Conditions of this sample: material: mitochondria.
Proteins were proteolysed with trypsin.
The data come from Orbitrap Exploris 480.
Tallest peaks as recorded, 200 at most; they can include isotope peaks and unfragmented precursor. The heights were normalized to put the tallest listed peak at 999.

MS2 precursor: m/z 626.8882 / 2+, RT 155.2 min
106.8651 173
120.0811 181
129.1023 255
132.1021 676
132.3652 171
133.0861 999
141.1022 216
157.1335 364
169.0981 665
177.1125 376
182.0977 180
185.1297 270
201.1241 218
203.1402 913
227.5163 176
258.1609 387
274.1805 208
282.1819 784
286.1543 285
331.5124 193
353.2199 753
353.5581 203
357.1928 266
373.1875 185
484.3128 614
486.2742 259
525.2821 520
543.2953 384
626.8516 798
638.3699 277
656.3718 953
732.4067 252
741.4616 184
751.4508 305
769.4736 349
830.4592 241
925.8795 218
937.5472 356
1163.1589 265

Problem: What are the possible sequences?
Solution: ISVWVALPAIAL
Confidence: 0.99

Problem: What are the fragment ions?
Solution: y(1) = 132.10; y(2)-H2O = 185.13; b(2) = 201.12; y(2) = 203.14; b(3)-H2O = 282.18; internal ALPA = 353.22; internal WVA = 357.19; internal SVW = 373.19; y(5) = 484.31; b(4) = 486.27; b(6)-H2O = 638.37; b(6) = 656.37; b(7)-H2O = 751.45; b(7) = 769.47; b(9) = 937.55

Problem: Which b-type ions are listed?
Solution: b2, b4, b6, b7 and b9.

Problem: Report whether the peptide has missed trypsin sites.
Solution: None.